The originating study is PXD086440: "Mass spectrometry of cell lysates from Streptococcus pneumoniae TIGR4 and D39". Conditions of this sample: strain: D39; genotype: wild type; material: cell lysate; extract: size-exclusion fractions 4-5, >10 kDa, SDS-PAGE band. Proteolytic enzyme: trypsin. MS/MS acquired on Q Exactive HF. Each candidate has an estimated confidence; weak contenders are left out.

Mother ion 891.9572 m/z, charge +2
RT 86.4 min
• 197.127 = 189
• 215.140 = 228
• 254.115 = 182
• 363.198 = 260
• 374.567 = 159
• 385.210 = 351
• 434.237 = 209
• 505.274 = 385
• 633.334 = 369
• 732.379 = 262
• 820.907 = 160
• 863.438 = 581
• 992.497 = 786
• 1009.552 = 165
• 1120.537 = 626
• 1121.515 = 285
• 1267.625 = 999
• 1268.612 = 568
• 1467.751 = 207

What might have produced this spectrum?
ITTSLFQEMVQAASTR 0.99

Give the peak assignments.
363.20: y3 | 434.24: y4 | 505.27: y5 | 633.33: y6 | 863.44: y8 | 992.50: y9 | 1120.54: y10 | 1267.63: y11 | 1467.75: y13 | 215.14: b2 | 197.13: b2-H2O | 385.21: b4-H2O

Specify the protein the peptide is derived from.
DhaL domain-containing protein (SPD_0403, A0A0H2ZQS9, Streptococcus pneumoniae), residues 4 to 19.

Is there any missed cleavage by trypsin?
None present.